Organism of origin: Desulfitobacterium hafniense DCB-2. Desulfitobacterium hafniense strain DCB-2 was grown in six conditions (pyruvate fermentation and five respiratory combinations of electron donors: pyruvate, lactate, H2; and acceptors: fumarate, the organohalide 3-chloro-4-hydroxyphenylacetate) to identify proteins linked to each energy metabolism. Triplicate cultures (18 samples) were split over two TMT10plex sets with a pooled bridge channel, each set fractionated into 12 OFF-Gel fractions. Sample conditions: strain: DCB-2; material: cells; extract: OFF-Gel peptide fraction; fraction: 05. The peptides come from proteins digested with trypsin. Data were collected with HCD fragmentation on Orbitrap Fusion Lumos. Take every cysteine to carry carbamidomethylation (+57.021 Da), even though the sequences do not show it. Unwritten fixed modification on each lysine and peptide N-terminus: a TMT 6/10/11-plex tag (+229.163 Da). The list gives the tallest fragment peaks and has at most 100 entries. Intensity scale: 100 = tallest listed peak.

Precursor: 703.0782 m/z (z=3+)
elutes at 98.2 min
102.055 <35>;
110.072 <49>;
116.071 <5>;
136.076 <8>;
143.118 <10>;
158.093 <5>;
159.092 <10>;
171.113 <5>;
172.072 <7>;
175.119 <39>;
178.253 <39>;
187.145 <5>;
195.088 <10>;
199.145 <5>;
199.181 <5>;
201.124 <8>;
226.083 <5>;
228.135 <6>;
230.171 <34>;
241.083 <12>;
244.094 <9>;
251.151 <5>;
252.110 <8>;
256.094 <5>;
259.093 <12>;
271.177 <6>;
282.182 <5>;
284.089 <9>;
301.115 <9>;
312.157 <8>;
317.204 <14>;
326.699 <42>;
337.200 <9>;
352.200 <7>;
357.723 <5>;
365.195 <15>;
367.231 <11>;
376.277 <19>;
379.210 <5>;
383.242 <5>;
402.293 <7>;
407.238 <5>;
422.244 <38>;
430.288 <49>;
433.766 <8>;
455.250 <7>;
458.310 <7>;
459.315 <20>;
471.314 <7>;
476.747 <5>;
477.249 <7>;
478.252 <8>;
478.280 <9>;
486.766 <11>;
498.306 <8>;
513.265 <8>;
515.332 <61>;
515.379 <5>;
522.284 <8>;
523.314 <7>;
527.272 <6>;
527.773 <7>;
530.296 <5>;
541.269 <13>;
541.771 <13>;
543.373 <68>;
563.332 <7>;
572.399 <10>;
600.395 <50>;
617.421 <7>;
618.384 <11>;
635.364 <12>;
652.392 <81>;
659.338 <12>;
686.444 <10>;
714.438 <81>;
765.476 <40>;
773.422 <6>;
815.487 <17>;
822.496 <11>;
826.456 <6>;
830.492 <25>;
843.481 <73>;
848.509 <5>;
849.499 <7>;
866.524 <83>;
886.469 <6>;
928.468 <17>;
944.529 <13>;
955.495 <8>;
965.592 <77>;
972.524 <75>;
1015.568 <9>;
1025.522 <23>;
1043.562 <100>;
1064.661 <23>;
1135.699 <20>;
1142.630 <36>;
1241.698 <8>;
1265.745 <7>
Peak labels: 175.119 y1 +R | 458.310 y4 +GLL | 515.332 y5 +G | 652.392 y6 +H | 326.699 y6++ | 765.476 y7 +I | 383.242 y7++ | 866.524 y8 +T | 433.766 y8++ | 965.592 y9 +V | 1064.661 y10 +V | 1135.699 y11 +A | 522.284 y15+++ | 317.204 b1 +S | 430.288 b2 +L | 543.373 b3 +L | 600.395 b4 +G | 714.438 b5 +N | 843.481 b6 +E | 972.524 b7 +E | 1043.562 b8 +A | 1142.630 b9 +V | 1241.698 b10 +V | 158.093 y1-NH3 | 271.177 y2-NH3 | 498.306 y5-NH3 | 635.364 y6-NH3 | 848.509 y8-H2O | 849.499 y8-NH3 | 826.456 b6-NH3 | 955.495 b7-NH3 | 402.293 a2 | 515.379 a3 | 572.399 a4 | 686.444 a5 | 815.487 a6 | 944.529 a7 | 1015.568 a8 | 143.118 int(LG-CO) | 171.113 int(LG) | 172.072 int(GN) | 195.088 int(HG) | 199.145 int(VV) | 201.124 int(VT) | 226.083 int(NE-H2O) | 228.135 int(GGL) | 241.083 int(EE-H2O) | 244.094 int(NE) | 251.151 int(IH) | 252.110 int(HGG) | 259.093 int(EE) | 301.115 int(GNE) | 352.200 int(TIH) | 365.195 int(IHGG) | 102.055 Imm-E | 110.072 Imm-H | 230.171 cleaved tag
Likeliest peptide: SLLGNEEAVVTIHGGLLR
P(correct): 99%
Modified residues: only the fixed ones; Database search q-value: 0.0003